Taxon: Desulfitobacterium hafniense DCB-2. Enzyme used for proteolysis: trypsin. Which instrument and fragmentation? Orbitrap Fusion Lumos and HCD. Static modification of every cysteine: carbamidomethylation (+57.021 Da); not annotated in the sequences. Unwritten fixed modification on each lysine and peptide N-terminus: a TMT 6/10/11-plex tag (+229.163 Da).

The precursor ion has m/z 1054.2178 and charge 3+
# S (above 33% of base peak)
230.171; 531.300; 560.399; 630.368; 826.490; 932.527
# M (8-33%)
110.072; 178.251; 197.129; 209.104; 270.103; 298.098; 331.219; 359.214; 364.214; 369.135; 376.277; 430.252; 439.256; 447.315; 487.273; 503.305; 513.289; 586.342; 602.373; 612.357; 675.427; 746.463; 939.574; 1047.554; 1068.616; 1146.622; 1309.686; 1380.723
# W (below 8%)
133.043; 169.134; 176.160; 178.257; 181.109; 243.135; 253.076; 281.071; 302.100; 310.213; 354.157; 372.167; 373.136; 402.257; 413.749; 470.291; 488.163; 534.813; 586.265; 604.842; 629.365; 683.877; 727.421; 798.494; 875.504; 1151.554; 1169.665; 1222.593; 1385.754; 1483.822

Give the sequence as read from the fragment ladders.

The precursor ion (m/z 1054.2178, charge 3+) has a neutral mass of 3159.632 Da.

y ladder from the C-terminus, baseline water + proton = 19.018:
y1 376.277: +357.259 = K(+229.16)
y2 447.315: +71.038 = A
y3 560.399: +113.084 = L/I
y4 675.427: +115.028 = D
y5 746.463: +71.036 = A
y6 875.504: +129.041 = E
y7 932.527: +57.023 = G
y8 1047.554: +115.027 = D
y9 1146.622: +99.068 = V
y10 1309.686: +163.064 = Y
y11 1380.723: +71.037 = A
Mass difference, last y ion to MH+: 1779.92 = a gap (residues unknown)

Take a proton (1.007) as the start and read the b series from the N-terminus:
b1 359.214: +358.207 = E with the terminal +229.16
b2 430.252: +71.038 = A
b3 531.300: +101.048 = T
b4 630.368: +99.068 = V
b5 727.421: +97.053 = P
b6 826.490: +99.069 = V
b7 939.574: +113.084 = L/I
b8 1068.616: +129.042 = E
b9 1169.665: +101.049 = T
b(n) 1483.822: +314.157 = a gap, perhaps Q + W

Given the precursor mass, the b ion at 1483.822 and the y ion at 1380.723 break bonds that are 297.10 apart: a gap, perhaps C(+57.02) + H

Combined: EATVPVLET(314.157 Da)(297.10 Da)AYVDGEADLAK. These steps give only the mass of each gap. Leu and Ile weigh the same, so both are written L.

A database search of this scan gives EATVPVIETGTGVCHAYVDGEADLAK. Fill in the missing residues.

Gap 314.157 -> GTGV (314.159)
Gap 297.10 -> C[+57.0215]H (297.090)
The peptide's calculated mass is 3159.616 Da.

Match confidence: 0.99
Explained peaks:
H immonium: 110.07
C(cam) immonium: 133.04
internal-VP-CO: 169.13
internal-HA-CO: 181.11
internal-VP: 197.13
internal-HA: 209.10
intact tag: 230.17
internal-IE: 243.14
internal-CH-CO: 270.10
internal-CH: 298.10
internal-DGE: 302.10
internal-PVI: 310.21
a1: 331.22
b1: 359.21
internal-CHA: 369.14
internal-HAY: 372.17
internal-DGEA: 373.14
y1: 376.28
a2: 402.26
b2: 430.25
internal-PVIE: 439.26
y2: 447.32
a3: 503.31
b3-H2O: 513.29
b3: 531.30
y3: 560.40
a4: 602.37
b4-H2O: 612.36
b4: 630.37
y4: 675.43
b5: 727.42
y5: 746.46
a6: 798.49
b6: 826.49
y6: 875.50
y7: 932.53
b7: 939.57
y8: 1047.55
b8: 1068.62
y9: 1146.62
b9: 1169.67
y10: 1309.69
y11: 1380.72
b13: 1483.82